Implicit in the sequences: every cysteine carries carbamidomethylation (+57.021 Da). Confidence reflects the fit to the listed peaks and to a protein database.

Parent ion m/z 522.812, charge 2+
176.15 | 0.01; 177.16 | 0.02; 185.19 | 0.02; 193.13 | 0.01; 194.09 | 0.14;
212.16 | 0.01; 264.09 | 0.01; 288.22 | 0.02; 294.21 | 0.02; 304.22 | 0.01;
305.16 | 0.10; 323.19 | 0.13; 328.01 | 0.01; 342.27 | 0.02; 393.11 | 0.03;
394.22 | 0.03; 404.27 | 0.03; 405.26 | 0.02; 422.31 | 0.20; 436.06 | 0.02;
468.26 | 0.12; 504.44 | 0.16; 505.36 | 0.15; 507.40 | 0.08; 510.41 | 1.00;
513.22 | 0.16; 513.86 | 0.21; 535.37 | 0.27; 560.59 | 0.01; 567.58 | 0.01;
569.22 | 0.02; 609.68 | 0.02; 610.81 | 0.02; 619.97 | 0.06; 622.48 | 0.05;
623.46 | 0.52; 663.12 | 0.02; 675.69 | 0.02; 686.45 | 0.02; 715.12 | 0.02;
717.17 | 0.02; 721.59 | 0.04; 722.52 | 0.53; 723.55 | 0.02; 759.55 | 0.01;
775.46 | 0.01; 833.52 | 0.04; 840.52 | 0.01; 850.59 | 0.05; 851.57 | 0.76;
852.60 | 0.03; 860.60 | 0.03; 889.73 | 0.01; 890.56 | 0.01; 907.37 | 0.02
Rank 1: GK(+8.01)EVIPVER(+10.01) [almost certain]
PTMs: a heavy SILAC label on K2 and a heavy SILAC label on R9 | Formula: C33[13C]12H79N7[15N]6O14 | Bonds covered: 5 of 8 | Species: Staphylococcus aureus | Observed mass: 1043.609 Da | Residues the ladder does not order: G1-K2, P6-E8
Fragment ions: 177.16: b2-NH3 | 185.19: y1 | 194.09: b2 | 305.16: b3-H2O | 323.19: b3 | 404.27: b4-H2O | 422.31: b4 | 507.40: a5 | 510.41: y4 | 513.86: precursor-H2O²⁺ | 535.37: b5 | 623.46: y5 | 722.52: y6 | 723.55: y6 isotope | 833.52: y7-H2O | 851.57: y7 | 852.60: y7 isotope | 860.60: b8

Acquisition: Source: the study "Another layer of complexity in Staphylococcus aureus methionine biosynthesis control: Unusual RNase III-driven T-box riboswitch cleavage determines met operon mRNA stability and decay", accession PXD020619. The origin of the sample is Staphylococcus aureus subsp. aureus str. Newman. Glass-bead lysis, TCEP reduction, iodoacetamide alkylation, tryptic in-solution digest, C18 ZipTip desalting; nanoLC (20 cm C18, 180 min acetonitrile gradient) on Orbitrap Elite/Velos Pro, full scan at 60,000 resolution, top-20 CID MS/MS in ion trap. Conditions of this sample: strain: Newman; material: cells; medium: chemically defined medium without methionine; treatment: methionine addition after methionine deprivation; dose: 10 mM methionine. The enzyme used for digestion was trypsin. Expect fragment mass errors of up to 0.5 m/z.